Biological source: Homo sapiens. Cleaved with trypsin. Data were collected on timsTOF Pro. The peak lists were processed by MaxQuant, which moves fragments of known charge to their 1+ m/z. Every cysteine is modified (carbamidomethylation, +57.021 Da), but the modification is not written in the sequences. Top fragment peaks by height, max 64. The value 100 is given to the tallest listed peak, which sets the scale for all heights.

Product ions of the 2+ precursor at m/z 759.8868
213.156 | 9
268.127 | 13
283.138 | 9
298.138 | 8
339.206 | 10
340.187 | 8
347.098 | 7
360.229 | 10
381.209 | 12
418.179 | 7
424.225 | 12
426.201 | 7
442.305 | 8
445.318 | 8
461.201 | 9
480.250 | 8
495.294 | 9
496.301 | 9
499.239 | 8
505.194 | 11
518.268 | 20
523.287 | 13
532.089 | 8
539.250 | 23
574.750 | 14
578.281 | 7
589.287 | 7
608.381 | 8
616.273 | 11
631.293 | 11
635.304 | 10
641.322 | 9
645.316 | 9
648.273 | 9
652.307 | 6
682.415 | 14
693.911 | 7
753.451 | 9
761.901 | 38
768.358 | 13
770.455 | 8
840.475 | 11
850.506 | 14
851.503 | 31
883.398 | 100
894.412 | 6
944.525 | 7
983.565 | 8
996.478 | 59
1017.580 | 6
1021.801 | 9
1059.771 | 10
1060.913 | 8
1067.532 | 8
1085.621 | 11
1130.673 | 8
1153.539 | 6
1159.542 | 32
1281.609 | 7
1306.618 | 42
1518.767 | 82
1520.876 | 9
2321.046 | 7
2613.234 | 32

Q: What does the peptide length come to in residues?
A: Residues: 12.

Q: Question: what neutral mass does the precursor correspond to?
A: The neutral mass is 1517.759 Da, from (m/z − 1.00728) × 2.

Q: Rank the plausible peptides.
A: VIFYLDSYHFSK
How sure: 99%

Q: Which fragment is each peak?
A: 213.156 b2, 360.229 b3, 381.209 y3, 495.294 a4, 518.268 y4, 523.287 b4, 539.250 internal FYLD, 768.358 y6, 883.398 y7, 996.478 y8, 1159.542 y9, 1306.618 y10